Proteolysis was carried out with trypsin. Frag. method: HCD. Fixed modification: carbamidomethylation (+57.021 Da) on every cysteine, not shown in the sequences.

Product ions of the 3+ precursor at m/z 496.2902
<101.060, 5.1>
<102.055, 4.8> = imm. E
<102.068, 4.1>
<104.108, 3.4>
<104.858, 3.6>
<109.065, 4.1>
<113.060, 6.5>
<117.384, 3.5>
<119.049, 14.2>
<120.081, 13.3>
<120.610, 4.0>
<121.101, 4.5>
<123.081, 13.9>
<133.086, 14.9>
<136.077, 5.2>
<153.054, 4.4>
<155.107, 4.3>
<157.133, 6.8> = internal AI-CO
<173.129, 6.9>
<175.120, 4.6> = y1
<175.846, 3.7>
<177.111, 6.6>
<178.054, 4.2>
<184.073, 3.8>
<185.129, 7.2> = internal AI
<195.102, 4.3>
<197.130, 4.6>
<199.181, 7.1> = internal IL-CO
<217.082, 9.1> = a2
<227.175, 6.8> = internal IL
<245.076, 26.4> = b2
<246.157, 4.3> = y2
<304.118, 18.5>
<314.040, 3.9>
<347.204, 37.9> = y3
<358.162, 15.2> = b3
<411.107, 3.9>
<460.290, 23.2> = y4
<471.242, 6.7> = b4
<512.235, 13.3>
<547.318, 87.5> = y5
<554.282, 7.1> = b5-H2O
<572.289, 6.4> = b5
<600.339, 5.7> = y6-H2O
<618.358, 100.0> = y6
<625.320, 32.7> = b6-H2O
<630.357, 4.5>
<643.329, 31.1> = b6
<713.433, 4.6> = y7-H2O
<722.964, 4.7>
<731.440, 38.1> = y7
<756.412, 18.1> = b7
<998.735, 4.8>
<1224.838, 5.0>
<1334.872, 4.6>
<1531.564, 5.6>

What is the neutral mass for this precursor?
1485.849 Da; that is (m/z − 1.00728) times 3.

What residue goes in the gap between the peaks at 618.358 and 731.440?
It works out to 113.082, which fits leucine or isoleucine (L/I) (residue mass 113.084).

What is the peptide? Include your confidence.
N(+0.98)EILTAILASLTAR
Reliability: firm